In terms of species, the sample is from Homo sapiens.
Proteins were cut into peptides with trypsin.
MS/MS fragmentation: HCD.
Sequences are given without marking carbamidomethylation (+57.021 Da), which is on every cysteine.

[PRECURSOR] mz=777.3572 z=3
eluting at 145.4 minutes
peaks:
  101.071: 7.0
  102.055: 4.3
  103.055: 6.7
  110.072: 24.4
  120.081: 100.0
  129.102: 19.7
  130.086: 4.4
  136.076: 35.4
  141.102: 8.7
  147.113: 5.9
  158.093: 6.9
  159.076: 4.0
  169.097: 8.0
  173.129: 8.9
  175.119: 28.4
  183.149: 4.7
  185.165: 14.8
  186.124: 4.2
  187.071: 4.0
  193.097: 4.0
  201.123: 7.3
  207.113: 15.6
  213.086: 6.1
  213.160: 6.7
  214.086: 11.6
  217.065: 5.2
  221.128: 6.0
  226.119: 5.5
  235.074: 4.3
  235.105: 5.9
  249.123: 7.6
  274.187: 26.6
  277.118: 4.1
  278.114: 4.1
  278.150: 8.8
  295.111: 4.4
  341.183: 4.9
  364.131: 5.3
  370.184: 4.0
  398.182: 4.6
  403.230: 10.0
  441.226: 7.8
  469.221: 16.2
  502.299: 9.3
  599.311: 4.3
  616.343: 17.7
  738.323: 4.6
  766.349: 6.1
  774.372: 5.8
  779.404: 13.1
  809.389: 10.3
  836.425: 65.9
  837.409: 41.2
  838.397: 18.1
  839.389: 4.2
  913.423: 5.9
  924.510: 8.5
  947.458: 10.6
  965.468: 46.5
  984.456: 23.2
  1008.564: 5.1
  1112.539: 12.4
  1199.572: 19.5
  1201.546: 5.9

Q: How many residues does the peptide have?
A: Residues: 20.

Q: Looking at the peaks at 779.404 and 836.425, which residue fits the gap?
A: That is a gap of 57.021, so it matches glycine (G) (residue mass 57.021).

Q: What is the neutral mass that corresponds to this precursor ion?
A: (m/z − 1.00728) × 3 = 2329.050 Da.

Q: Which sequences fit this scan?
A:
1) APYHPDGVFM(+15.99)SFEGYNVEVR, probability 99%

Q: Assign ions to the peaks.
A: 120.081 Imm-F | 836.425 y7 | 965.468 y8 | 136.076 Imm-Y | 175.119 y1 | 274.187 y2 | 110.072 Imm-H | 984.456 b9 | 1199.572 y10 | 616.343 y5 | 469.221 b4 | 779.404 y6 | 1112.539 y9 | 947.458 y8-H2O | 403.230 y3 | 502.299 y4 | 141.102 a2 | 169.097 b2 | 441.226 a4 | 249.123 int. FE-CO | 158.093 y1-NH3 | 213.086 int. PD | 217.065 int. M(+15.99)S-H2O | 738.323 b7 | 398.182 int. PYH | 295.111 int. FM(+15.99) | 599.311 y5-NH3 | 235.074 int. M(+15.99)S | 102.055 Imm-E | 278.114 int. YN | 277.118 int. FE | 159.076 int. EG-CO | 187.071 int. EG

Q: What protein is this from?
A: D-glucuronyl C5-epimerase (GLCE, O94923), residues 166 to 185.

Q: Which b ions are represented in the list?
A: b2, b4, b7 and b9.

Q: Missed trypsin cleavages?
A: No.